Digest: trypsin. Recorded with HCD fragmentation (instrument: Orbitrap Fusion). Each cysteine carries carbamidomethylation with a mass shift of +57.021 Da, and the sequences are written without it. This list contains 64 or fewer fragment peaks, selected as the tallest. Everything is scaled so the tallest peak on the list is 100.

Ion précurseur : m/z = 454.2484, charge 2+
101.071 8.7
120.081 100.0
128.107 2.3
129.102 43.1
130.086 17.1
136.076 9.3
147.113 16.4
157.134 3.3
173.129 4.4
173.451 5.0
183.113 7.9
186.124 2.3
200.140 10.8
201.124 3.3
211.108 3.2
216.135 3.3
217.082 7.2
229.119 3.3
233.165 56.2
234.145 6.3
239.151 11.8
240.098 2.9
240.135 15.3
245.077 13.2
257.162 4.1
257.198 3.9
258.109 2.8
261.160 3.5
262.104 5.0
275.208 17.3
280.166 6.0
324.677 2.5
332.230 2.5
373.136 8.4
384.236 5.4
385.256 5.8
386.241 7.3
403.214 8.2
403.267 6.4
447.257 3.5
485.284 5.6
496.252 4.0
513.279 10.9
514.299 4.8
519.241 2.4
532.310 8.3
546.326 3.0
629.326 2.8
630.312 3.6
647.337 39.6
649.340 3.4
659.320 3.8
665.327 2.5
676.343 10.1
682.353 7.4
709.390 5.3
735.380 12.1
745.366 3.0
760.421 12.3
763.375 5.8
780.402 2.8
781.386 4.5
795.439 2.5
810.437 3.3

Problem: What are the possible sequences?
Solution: FIDEQKK 0.99

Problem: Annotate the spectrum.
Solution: 147.113 = y(1), 275.208 = y(2), 403.267 = y(3), 532.310 = y(4), 647.337 = y(5), 760.421 = y(6), 261.160 = b(2), 129.102 = y(1)-H2O, 130.086 = y(1)-NH3, 257.198 = y(2)-H2O, 385.256 = y(3)-H2O, 386.241 = y(3)-NH3, 514.299 = y(4)-H2O, 629.326 = y(5)-H2O, 630.312 = y(5)-NH3, 233.165 = a(2), 201.124 = internal-ID-CO, 217.082 = internal-DE-CO, 229.119 = internal-ID, 240.098 = internal-EQ-H2O, 245.077 = internal-DE, 257.162 = internal-QK, 258.109 = internal-EQ, 373.136 = internal-DEQ, 101.071 = immonium Q, 120.081 = immonium F
Likely also present: NIREYSK, charge 2, m/z 455.24; its peaks: 234.145 = y(2), 384.236 = b(3), 513.279 = b(4), 676.343 = b(5), 682.353 = y(5), 763.375 = b(6), 795.439 = y(6)